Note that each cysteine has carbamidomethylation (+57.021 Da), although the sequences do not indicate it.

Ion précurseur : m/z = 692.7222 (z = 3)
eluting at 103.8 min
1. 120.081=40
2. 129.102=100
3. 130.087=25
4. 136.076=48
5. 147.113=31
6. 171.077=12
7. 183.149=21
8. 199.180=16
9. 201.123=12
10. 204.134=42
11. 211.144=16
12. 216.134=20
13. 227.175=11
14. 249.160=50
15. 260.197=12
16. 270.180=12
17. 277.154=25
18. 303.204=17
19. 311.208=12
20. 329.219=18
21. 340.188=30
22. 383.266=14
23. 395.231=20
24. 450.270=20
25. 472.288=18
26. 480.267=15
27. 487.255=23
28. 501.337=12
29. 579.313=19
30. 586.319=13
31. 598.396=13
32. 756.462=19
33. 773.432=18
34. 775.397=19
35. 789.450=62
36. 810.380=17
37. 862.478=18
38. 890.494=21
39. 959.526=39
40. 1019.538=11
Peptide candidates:
- SKLIGVSALSTETPLEFVGK (near certain)
Calculated mass: 2075.1514 Da; Error: -3.2 ppm; Explained intensity: 68%; Backbone bonds with an ion: 12 of 19; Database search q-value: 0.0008; Precursor neutral mass: 2075.145 Da
Fragment assignments:
147.11  y1 +K
204.13  y2 +G
303.20  y3 +V
450.27  y4 +F
579.31  y5 +E
789.45  y7 +PL
395.23  y7²⁺
890.49  y8 +T
1019.54  y9 +E
216.13  b2 +SK
329.22  b3 +L
598.40  b6 +IGV
756.46  b8 +SA
129.10  y1-H2O
130.09  y1-NH3
311.21  b3-H2O
183.15  int. PL-CO
199.18  int. LI-CO
201.12  int. LS
211.14  int. PL
227.18  int. LI
270.18  int. IGV
340.19  int. PLE
383.27  int. LIGV
487.26  int. PLEF
586.32  int. PLEFV
120.08  imm. F

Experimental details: Cell pellets lysed by bead beating in TEAB/NaDOC/B-PER, TCA precipitation, reduction, alkylation, trypsin digestion, HLB SPE; nanoLC C18 (EASY-nLC 1200) with Q Exactive Plus Orbitrap, DDA top 10, label-free quantification. The sample: organism: Clostridium kluyveri-dominated enrichment culture; material: cell pellet; medium: mineral medium. Proteolysis: trypsin. Fragmented using HCD.